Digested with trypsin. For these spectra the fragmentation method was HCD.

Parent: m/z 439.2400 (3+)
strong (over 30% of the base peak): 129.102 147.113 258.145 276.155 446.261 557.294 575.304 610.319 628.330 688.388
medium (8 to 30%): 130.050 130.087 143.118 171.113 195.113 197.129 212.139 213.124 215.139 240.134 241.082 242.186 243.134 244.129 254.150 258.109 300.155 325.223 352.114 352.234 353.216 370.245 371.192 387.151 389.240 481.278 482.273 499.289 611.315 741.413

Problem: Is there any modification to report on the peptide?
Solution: Yes. Modification entry: deamidation on Q10.

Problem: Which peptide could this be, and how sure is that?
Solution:
1. KLQEELEGIQ(deam)K	0.99

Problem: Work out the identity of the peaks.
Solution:
  129.102 y1-H2O+
  130.087 y1-NH3+
  143.118 int(GI-CO)
  147.113 y1+
  171.113 int(GI)
  215.139 int(EL-CO)
  242.186 b2+
  243.134 int(EL)
  258.109 int(QE)
  258.145 y2-H2O+
  276.155 y2+
  300.155 int(LEG)
  352.234 b3-H2O+
  353.216 b3-NH3+
  370.245 b3+
  371.192 int(LQE)
  387.151 int(QEE)
  389.240 y3+
  446.261 y4+
  481.278 b4-H2O+
  499.289 b4+
  557.294 y5-H2O+
  575.304 y5+
  610.319 b5-H2O+
  628.330 b5+
  688.388 y6+
  741.413 b6+

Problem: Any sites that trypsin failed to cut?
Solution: 1 (after K1).

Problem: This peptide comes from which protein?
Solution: Scavenger receptor class A member 3 (SCARA3, Q6AZY7), residues 131 to 141.

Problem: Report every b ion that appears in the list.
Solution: b2, b3, b4, b5 and b6.